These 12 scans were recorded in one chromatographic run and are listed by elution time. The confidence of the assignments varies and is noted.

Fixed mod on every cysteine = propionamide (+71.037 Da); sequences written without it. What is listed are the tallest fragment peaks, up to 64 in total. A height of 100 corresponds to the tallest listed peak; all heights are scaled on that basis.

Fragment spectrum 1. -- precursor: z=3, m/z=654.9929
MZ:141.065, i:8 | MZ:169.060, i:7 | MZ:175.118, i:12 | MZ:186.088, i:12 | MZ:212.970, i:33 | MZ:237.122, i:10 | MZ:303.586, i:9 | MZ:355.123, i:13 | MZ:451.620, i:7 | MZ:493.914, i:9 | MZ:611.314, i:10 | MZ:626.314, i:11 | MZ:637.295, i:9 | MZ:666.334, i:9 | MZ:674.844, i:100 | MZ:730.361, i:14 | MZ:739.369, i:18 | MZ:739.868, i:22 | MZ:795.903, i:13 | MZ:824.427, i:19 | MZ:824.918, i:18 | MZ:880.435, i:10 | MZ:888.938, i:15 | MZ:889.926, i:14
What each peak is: y1 +R = 175.118, y11 2+ = 626.314, y12 2+ +P = 674.844, y13 2+ +E = 739.369, y14 2+ +L = 795.903, y15 2+ +G = 824.427, y16 2+ +E = 888.938, b2 +AN = 186.088, y12-NH3 2+ = 666.334, y13-H2O 2+ = 730.361, y16-NH3 2+ = 880.435, b2-NH3 = 169.060, b4-NH3 = 355.123, y13 2+ 13C = 739.868
Assignment: ANEGLEPCGAQPQAPRPR with an M+1 precursor [strong]
PTMs: only the fixed ones
Theoretical neutral mass: 1960.9537 Da
Intensity explained: 68%
Bond coverage: 7 of 17
From protein: Acetylserotonin O-methyltransferase like (LOC132344461, A0ABI0NWZ4)
Neutral mass: 1961.957 Da (M+1 peak)

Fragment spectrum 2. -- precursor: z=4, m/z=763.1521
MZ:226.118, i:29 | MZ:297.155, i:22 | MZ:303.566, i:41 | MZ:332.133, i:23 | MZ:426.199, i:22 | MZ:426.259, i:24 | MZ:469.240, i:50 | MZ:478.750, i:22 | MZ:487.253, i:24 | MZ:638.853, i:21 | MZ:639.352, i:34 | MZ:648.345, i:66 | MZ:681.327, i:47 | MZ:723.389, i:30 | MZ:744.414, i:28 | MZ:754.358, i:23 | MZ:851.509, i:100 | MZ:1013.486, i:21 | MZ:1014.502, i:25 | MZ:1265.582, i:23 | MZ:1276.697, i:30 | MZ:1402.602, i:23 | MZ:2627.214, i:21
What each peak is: y8 = 851.509, y8 2+ = 426.259, y12 = 1276.697, y12 2+ = 638.853, b6 = 487.253, b6-H2O = 469.240, internal APQ = 297.155, internal PAQE = 426.199, y12 2+ 13C = 639.352
Assignment: TTAAAAPQPQAQPAAAASPAPAQEPAIQAPVR with an M+1 precursor [weak]
Neutral mass: 3048.579 Da (M+1 peak)

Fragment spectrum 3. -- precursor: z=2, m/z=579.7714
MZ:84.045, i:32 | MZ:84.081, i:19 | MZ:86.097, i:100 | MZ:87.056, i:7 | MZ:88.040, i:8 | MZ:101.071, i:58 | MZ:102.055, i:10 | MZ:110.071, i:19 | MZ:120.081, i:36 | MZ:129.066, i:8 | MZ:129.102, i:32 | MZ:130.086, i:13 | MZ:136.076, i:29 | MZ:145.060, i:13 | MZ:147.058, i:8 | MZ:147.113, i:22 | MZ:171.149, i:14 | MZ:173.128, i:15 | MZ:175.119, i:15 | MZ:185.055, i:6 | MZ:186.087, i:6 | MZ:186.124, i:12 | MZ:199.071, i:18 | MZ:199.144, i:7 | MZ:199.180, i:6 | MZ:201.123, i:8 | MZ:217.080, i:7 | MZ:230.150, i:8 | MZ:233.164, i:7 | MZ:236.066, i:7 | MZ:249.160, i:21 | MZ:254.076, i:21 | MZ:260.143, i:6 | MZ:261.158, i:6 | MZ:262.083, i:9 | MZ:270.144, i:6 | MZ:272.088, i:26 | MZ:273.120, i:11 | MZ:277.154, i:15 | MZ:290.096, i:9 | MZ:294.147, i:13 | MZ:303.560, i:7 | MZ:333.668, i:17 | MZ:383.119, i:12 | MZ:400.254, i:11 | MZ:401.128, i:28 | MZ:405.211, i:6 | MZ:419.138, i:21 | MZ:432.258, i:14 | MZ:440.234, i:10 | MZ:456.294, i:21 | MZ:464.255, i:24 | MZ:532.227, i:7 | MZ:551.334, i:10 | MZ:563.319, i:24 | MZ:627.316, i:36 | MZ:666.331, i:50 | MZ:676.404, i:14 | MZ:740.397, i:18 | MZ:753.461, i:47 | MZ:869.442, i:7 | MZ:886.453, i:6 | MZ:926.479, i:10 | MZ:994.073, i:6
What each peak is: y1 +K = 147.113, y2 +M(+15.99) = 294.147, y4 +GL = 464.255, y5 +Y = 627.316, y6 +I = 740.397, y7 +E = 869.442, b3 +(+27.99)-SSS = 290.096, b4 +E = 419.138, b5 +I = 532.227, y1-H2O = 129.102, y1-NH3 = 130.086, y2-CH4SO = 230.150, y4-CH4SO = 400.254, y5-CH4SO = 563.319, y6-CH4SO = 676.404, b2-H2O = 185.055, b3-H2O = 272.088, b4-H2O = 401.128, a1 = 88.040, Imm-E-H2O = 84.045, Imm-K-NH3 = 84.081, Imm-L/I = 86.097, Imm-E = 102.055, Imm-Y = 136.076
Assignment: (+27.99)-SSSEIYGLM(+15.99)K [strong]
PTMs: formylation on the N-terminus and oxidation on M9
Theoretical neutral mass: 1157.5274 Da
Intensity explained: 47%
Bond coverage: 6 of 9
Neutral mass: 1157.528 Da

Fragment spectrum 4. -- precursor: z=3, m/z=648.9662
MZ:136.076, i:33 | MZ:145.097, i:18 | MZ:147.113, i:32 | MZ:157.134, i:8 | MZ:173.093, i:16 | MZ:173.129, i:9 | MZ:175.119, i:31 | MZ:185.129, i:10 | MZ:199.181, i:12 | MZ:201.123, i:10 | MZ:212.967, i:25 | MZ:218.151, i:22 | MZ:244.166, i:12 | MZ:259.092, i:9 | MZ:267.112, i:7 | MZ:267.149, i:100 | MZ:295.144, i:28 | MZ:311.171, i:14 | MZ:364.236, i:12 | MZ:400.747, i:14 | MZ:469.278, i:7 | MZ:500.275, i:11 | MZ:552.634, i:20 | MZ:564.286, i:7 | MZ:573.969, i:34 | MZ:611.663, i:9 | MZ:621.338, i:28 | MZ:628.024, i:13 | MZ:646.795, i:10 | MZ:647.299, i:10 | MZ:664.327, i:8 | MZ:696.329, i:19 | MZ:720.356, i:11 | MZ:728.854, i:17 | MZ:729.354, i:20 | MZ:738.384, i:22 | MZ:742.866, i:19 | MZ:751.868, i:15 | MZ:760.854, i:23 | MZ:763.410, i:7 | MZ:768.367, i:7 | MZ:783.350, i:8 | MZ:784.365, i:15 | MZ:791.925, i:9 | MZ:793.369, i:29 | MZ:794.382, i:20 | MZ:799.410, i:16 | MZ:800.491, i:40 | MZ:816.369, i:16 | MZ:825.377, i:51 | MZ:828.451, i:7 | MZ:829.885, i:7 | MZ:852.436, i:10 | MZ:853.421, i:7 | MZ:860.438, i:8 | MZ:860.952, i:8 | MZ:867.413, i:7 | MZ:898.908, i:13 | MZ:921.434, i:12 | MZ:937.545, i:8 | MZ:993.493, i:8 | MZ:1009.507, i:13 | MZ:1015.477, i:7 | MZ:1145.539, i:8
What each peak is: y1 +R = 175.119, y4 +M(+15.99)LE = 564.286, y7 +KND = 921.434, y11 2+ = 646.795, y12 2+ +V = 696.329, y13 2+ +E = 760.854, y14 2+ +E = 825.377, y15 2+ +F = 898.908, b2 +FF = 295.144, y6-CH4SO = 729.354, y13-CH4SO 2+ = 728.854, y14-H2O 2+ = 816.369, a2 = 267.149, y11 2+ 13C = 647.299
Assignment: FFEEVNDAAKNDM(+15.99)LER with an M+1 precursor [very strong]
PTMs: oxidation on M13
Theoretical neutral mass: 1942.8731 Da
Intensity explained: 34%
Bond coverage: 8 of 15
From protein: Very long-chain specific acyl-CoA dehydrogenase, mitochondrial (ACADVL, P48818)
Neutral mass: 1943.877 Da (M+1 peak)

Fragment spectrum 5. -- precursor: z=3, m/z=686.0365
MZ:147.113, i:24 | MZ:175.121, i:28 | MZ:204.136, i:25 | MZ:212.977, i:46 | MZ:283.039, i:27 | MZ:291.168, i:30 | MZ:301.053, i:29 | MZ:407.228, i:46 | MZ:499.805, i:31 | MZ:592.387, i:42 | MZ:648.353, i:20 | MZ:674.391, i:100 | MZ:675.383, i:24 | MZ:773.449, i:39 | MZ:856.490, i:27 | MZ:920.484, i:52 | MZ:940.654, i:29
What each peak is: y1 +K = 147.113, y2 +G = 204.136, y3 +S = 291.168, y7 = 674.391, y8 +V = 773.449, y9 +M(+15.99) = 920.484, y9-CH4SO = 856.490
Assignment: QKQPEIGPASVM(+15.99)VGNLVSGK with an M+1 precursor [strong]
PTMs: oxidation on M12
Theoretical neutral mass: 2054.0830 Da
Intensity explained: 48%
Bond coverage: 6 of 19
From protein: Disco interacting C (DIP2C, A0AAA9SDR2)
Neutral mass: 2055.088 Da (M+1 peak)

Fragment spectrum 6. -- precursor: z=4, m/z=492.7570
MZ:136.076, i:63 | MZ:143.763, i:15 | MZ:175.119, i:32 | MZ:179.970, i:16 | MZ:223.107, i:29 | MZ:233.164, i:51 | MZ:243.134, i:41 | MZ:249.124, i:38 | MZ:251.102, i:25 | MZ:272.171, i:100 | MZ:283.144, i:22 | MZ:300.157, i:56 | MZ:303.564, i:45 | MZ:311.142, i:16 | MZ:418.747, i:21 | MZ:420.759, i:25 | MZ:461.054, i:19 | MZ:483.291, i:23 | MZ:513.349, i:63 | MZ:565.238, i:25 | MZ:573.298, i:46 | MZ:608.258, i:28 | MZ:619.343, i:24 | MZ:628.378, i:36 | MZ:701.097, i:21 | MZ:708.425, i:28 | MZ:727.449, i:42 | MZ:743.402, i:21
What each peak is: y1 +R = 175.119, y4 +PIK = 513.349, y5 +D = 628.378, y6 +V = 727.449, y10 2+ = 619.343, y12 2+ +TF = 743.402, b5-H2O = 565.238, Imm-Y = 136.076
Assignment: SHEQTFSYFIVDPIKR with an M+1 precursor [strong]
PTMs: none
Theoretical neutral mass: 1965.9949 Da
Intensity explained: 31%
Bond coverage: 6 of 15
From protein: Cilia- and flagella-associated protein 300 (CFAP300, Q2HJH8)
Neutral mass: 1966.999 Da (M+1 peak)

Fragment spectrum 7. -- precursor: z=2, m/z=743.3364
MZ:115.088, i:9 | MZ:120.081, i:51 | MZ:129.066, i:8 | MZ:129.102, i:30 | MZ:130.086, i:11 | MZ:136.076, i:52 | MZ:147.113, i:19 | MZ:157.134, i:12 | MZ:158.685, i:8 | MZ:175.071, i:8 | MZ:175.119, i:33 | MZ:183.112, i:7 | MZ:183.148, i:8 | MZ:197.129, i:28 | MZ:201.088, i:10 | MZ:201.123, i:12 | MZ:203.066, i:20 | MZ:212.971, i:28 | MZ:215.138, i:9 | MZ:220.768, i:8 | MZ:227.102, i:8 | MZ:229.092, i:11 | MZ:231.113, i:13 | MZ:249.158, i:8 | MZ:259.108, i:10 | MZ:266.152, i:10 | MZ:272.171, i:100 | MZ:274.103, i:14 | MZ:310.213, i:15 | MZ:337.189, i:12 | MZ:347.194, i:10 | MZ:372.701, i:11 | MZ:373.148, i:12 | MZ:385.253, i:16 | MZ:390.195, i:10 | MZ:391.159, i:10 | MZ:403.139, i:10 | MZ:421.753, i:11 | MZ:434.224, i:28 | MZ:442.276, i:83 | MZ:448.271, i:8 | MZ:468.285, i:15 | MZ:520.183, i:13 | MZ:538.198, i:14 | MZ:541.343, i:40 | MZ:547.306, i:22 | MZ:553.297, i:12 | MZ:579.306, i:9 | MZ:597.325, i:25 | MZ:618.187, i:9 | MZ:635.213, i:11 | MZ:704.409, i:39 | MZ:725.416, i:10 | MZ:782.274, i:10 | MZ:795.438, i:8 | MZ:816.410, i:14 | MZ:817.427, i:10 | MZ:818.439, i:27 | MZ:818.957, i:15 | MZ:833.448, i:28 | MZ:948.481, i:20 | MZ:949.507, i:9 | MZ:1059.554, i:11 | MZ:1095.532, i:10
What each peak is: y1 +R = 175.119, y2 +P = 272.171, y3 +L = 385.253, y4 +G = 442.276, y5 +V = 541.343, y6 +Y = 704.409, y7 +E = 833.448, y8 +D = 948.481, y9 +M(+15.99) = 1095.532, b3 +(+27.99)-TFN = 391.159, b4 +M(+15.99) = 538.198, b6 +DE = 782.274, y7-NH3 = 816.410, b2-H2O = 259.108, b3-H2O = 373.148, b4-H2O = 520.183, b5-H2O = 635.213, Imm-F = 120.081, Imm-Y = 136.076
Assignment: (+27.99)-TFNM(+15.99)DEYVGLPR [strong]
PTMs: formylation on the N-terminus and oxidation on M4
Theoretical neutral mass: 1484.6606 Da
Intensity explained: 49%
Bond coverage: 9 of 11
Neutral mass: 1484.658 Da

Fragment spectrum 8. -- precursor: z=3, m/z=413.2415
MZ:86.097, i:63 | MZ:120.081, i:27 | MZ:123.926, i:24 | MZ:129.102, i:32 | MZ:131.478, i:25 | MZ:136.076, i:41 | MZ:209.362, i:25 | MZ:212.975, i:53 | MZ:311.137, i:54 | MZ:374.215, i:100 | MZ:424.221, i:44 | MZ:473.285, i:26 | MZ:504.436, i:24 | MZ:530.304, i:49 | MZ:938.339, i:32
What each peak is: y3 +AQR = 374.215, y4 +V = 473.285, y5 +G = 530.304, b2 +YF = 311.137, b3 +L = 424.221, Imm-L/I = 86.097, Imm-F = 120.081, Imm-Y = 136.076
Assignment: YFLLVAGVAQR with an M+1 precursor [very strong]
PTMs: none
Theoretical neutral mass: 1235.7026 Da
Intensity explained: 65%
Bond coverage: 5 of 10
From protein: long-chain-fatty-acid--CoA ligase (SLC27A2, F1MQP2)
Neutral mass: 1236.703 Da (M+1 peak)

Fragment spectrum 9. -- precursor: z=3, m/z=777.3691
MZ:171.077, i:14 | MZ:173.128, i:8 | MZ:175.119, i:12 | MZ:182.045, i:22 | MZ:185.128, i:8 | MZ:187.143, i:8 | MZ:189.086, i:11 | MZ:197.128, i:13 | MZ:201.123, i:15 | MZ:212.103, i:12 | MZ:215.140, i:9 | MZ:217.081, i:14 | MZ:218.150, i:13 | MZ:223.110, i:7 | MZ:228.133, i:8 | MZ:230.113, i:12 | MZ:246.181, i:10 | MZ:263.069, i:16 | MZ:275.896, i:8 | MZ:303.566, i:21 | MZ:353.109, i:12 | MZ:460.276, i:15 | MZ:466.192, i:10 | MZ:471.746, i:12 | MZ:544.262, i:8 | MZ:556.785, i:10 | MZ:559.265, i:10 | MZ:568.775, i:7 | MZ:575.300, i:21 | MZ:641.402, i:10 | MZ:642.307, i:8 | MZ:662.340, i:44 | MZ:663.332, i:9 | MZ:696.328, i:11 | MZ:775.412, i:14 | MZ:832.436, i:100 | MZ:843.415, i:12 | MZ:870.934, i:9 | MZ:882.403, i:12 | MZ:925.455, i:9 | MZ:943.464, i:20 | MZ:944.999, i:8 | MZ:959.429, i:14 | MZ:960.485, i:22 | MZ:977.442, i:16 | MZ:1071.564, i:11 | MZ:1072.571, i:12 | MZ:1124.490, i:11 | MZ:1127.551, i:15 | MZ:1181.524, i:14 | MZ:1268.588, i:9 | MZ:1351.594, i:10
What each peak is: y2 +AK = 218.150, y4 +EL = 460.276, y5 +D = 575.300, y6 +S = 662.340, y7 +L = 775.412, y8 +G = 832.436, y9 +Q = 960.485, b2 +DM(+15.99) = 263.069, b8 = 977.442, b9 +F = 1124.490, b10 +G = 1181.524, y2-NH3 = 201.123, y9-NH3 = 943.464, y9-H2O 2+ = 471.746, b8-H2O = 959.429, b12-H2O = 1351.594, internal ST-H2O = 171.077, internal LA = 185.128, internal TL-CO = 187.143, internal ST = 189.086, internal TL-H2O = 197.128, internal TQ-H2O = 212.103, internal TL = 215.140, internal TQ = 230.113
Assignment: DM(+15.99)TLIHSYFGSTQGLSDELAK with an M+1 precursor [very strong]
PTMs: oxidation on M2
Theoretical neutral mass: 2328.0944 Da
Intensity explained: 59%
Bond coverage: 11 of 20
From protein: Exocyst complex component 3 (EXOC3, Q0V8C2)
Neutral mass: 2329.085 Da (M+1 peak)

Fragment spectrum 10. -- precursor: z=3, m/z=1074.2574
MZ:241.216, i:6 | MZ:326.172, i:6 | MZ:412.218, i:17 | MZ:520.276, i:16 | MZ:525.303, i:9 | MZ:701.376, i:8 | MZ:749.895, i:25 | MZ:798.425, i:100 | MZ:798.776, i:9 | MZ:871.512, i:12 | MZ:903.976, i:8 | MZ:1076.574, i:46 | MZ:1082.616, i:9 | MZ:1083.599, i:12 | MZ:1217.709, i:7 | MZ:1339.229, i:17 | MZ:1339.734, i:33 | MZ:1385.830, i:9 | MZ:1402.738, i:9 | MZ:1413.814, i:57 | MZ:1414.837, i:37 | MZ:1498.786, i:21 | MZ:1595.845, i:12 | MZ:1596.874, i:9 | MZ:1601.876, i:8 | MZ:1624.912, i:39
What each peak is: y9 = 1076.574, y12 2+ +PID = 701.376, y13 +P = 1498.786, y13 2+ = 749.895, y14 +P = 1595.845, y14 2+ = 798.425, y16 2+ +PN = 903.976, y25 2+ = 1339.229, b12 = 1217.709, b14 +PV = 1413.814, b16 +PN = 1624.912, b4-H2O = 412.218, b5-H2O = 525.303, a14 = 1385.830, internal PID = 326.172, internal PPPID = 520.276, y25 2+ 13C = 1339.734
Assignment: SQLTIPGPRPAVPVPNPPPIDPASLEEFKR with an M+1 precursor [weak]
Neutral mass: 3219.750 Da (M+1 peak)

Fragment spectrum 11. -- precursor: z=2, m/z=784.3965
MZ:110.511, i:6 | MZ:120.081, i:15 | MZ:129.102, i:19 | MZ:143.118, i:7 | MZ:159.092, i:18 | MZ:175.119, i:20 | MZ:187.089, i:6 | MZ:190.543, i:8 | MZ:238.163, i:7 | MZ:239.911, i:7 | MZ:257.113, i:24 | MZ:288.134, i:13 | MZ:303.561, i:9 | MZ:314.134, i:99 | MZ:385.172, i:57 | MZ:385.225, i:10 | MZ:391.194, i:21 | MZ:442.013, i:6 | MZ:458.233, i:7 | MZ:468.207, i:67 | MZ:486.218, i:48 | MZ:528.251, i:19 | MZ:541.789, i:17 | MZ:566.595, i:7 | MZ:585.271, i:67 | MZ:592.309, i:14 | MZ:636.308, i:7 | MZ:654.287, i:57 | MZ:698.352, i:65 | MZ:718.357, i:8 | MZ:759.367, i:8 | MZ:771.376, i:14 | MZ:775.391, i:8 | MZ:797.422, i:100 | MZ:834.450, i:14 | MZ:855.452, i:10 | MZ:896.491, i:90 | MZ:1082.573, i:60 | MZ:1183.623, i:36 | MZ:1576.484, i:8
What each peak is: y1 +R = 175.119, y3 +SE = 391.194, y4 +H = 528.251, y5 +G = 585.271, y6 +L = 698.352, y7 +V = 797.422, y8 +V = 896.491, y9 +W = 1082.573, y9 2+ = 541.789, y10 +T = 1183.623, y10 2+ = 592.309, b2 +(+27.99)-DL = 257.113, b3 +G = 314.134, b4 +A = 385.172, b5 +T = 486.218, b7 +WV = 771.376, b5-H2O = 468.207, b6-H2O = 654.287, precursor-H2O 2+ = 775.391, internal TW = 288.134, internal WVV = 385.225, Imm-W = 159.092
Assignment: (+27.99)-DLGATWVVLGHSER [strong]
PTMs: formylation on the N-terminus
Theoretical neutral mass: 1566.7791 Da
Intensity explained: 85%
Bond coverage: 11 of 13
From protein: Triosephosphate isomerase (TPI1, Q5E956)
Neutral mass: 1566.778 Da

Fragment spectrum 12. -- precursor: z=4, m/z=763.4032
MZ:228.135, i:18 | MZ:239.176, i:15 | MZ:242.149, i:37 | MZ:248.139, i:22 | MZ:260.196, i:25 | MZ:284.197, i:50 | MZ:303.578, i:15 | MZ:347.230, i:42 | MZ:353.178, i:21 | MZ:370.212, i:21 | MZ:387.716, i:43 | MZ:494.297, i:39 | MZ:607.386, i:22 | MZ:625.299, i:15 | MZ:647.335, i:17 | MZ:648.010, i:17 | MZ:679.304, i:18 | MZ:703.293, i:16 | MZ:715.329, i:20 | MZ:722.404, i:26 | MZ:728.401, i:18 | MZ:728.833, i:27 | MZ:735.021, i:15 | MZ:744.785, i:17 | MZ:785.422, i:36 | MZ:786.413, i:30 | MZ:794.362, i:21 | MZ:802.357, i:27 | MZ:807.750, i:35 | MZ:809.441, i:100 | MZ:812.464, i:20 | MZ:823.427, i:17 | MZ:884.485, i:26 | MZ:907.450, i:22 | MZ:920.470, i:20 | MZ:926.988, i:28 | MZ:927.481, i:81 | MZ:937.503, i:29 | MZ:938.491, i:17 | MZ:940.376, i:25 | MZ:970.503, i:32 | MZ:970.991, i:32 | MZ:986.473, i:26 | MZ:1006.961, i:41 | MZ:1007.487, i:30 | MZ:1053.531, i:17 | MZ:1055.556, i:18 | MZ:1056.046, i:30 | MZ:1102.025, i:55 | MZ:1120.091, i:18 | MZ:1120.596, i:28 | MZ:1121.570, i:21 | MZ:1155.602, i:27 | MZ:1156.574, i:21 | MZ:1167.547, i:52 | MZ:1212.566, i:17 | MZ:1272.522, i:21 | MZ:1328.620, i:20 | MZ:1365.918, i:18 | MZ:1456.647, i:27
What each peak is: y6 2+ = 387.716, y15 2+ = 927.481, y16 2+ +S = 970.991, y18 2+ +GL = 1056.046, y19 2+ +Q = 1120.091, y20 2+ +A = 1155.602, b3 +AAV = 242.149, b4 +Q = 370.212, b9 = 938.491, b4-NH3 = 353.178, y19 2+ 13C = 1120.596
Assignment: AAVQQLQAQGLSPLFHQ(+0.98)LDIDDRQSIR with an M+2 precursor [weak]; alternatively AAVQQLQAQ(+0.98)GLSPLFHQLDIDDRQSIR with an M+2 precursor [very weak]
Neutral mass: 3049.584 Da (M+2 peak)

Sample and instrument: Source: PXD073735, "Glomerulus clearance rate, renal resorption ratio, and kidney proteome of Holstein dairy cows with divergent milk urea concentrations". Species sampled: Bos taurus. Sample details: strain: German Holstein; material: kidney cortex and medulla; medium: total mixed ration, 15% crude protein. The peptides come from proteins digested with trypsin. The mass spectrometer used for acquisition was Q Exactive HF.